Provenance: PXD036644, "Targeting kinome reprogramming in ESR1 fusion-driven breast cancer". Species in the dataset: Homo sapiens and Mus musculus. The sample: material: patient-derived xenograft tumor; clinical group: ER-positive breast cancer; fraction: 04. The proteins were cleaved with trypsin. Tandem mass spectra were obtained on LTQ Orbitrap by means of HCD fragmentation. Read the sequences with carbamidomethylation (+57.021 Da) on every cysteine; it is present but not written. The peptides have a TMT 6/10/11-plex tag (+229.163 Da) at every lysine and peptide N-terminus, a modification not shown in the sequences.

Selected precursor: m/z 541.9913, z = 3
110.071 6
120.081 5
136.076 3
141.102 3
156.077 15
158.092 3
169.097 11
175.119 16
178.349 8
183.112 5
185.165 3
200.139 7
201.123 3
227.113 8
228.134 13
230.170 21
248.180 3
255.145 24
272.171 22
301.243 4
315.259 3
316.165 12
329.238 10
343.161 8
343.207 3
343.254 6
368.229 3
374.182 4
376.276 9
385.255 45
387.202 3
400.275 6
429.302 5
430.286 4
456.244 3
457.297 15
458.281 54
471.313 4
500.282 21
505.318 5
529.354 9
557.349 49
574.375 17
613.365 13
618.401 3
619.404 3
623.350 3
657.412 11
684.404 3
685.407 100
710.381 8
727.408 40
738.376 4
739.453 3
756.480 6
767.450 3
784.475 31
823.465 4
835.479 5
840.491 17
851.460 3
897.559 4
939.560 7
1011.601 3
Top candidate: VEVQVLNIDIPR (high)
Theoretical neutral mass: 1622.9558 Da
Precursor mass error: -2.3 ppm
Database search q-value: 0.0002
Protein: S1 RNA-binding domain-containing protein 1 (SRBD1, Q8N5C6)
Residues: 973-984
Species: Homo sapiens
Peak identities: 158.09 (y1-NH3+) | 175.12 (y1+) | 200.14 (internal VQ-CO) | 228.13 (internal VQ) | 230.17 (cleaved tag) | 255.15 (y2-NH3+) | 272.17 (y2+) | 301.24 (a1+) | 329.24 (b1+) | 343.16 (internal NID) | 368.23 (y3-NH3+) | 385.26 (y3+) | 430.29 (a2+) | 456.24 (internal EVQV) | 458.28 (b2+) | 500.28 (y4+) | 529.35 (a3+) | 557.35 (b3+) | 613.37 (y5+) | 657.41 (a4+) | 685.41 (b4+) | 710.38 (y6-NH3+) | 727.41 (y6+) | 756.48 (a5+) | 767.45 (b5-NH3+) | 784.48 (b5+) | 823.47 (y7-NH3+) | 840.49 (y7+) | 897.56 (b6+) | 939.56 (y8+) | 1011.60 (b7+)